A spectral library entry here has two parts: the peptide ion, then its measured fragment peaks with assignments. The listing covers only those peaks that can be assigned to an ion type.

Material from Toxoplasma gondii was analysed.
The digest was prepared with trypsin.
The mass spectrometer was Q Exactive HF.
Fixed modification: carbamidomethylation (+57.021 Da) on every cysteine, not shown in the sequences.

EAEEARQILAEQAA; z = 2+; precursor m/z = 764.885
mz=161.092, intensity=17, annotation=y2
mz=173.092, intensity=14, annotation=a2
mz=183.076, intensity=10, annotation=b2-H2O
mz=185.128, intensity=11, annotation=internal-LA
mz=200.102, intensity=9, annotation=internal-QA
mz=201.086, intensity=43, annotation=b2
mz=240.098, intensity=31, annotation=internal-EQ-H2O
mz=258.108, intensity=24, annotation=internal-EQ
mz=271.140, intensity=31, annotation=y3-H2O
mz=272.125, intensity=14, annotation=y3-NH3
mz=289.151, intensity=17, annotation=y3
mz=311.135, intensity=24, annotation=internal-AEQ-H2O
mz=312.119, intensity=12, annotation=b3-H2O
mz=329.145, intensity=43, annotation=internal-AEQ
mz=400.184, intensity=15, annotation=y4-H2O
mz=464.232, intensity=15, annotation=b8++
mz=520.771, intensity=26, annotation=b9++
mz=556.289, intensity=18, annotation=b10++
mz=720.360, intensity=19, annotation=b13++
mz=796.358, intensity=15, annotation=b7-H2O
mz=899.452, intensity=22, annotation=a8
mz=909.434, intensity=24, annotation=b8-H2O
mz=927.454, intensity=62, annotation=b8
mz=1012.538, intensity=25, annotation=a9
mz=1022.524, intensity=31, annotation=b9-H2O
mz=1040.540, intensity=100, annotation=b9
mz=1083.575, intensity=14, annotation=a10
mz=1093.564, intensity=28, annotation=b10-H2O
mz=1111.571, intensity=76, annotation=b10
mz=1212.620, intensity=9, annotation=a11
mz=1240.618, intensity=69, annotation=b11
mz=1368.676, intensity=16, annotation=b12
P(correct): 99%

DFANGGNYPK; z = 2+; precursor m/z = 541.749
mz=84.081, intensity=19, annotation=imm. K-NH3
mz=88.040, intensity=14, annotation=a1
mz=120.081, intensity=53, annotation=imm. F
mz=129.102, intensity=21, annotation=y1-H2O
mz=130.086, intensity=15, annotation=y1-NH3
mz=136.075, intensity=23, annotation=imm. Y
mz=147.113, intensity=16, annotation=y1
mz=235.108, intensity=100, annotation=a2
mz=244.166, intensity=20, annotation=y2
mz=263.103, intensity=30, annotation=b2
mz=635.314, intensity=15, annotation=y6
mz=749.353, intensity=36, annotation=y7
mz=820.388, intensity=22, annotation=y8
P(correct): 99%